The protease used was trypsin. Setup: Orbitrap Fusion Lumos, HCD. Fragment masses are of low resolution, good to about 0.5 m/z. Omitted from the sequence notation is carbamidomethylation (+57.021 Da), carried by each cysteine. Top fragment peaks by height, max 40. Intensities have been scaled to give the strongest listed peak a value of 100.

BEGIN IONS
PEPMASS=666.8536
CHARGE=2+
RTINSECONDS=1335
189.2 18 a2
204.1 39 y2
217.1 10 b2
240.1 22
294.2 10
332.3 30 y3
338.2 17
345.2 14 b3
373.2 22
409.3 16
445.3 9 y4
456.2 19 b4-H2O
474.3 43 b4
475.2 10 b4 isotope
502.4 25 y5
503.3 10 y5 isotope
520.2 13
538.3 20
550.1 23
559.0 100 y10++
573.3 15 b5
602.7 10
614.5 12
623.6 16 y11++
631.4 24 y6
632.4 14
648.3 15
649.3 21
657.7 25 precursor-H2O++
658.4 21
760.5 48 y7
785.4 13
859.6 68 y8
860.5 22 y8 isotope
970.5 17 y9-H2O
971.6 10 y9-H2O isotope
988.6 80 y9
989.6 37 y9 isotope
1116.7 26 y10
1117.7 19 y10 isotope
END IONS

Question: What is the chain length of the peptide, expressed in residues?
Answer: It contains 12 residues.

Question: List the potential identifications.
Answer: SEKEVEEGLKGK (0.99)

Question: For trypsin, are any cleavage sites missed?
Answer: The peptide has 2, after K3 and K10.

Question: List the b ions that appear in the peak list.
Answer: b2, b3, b4 and b5.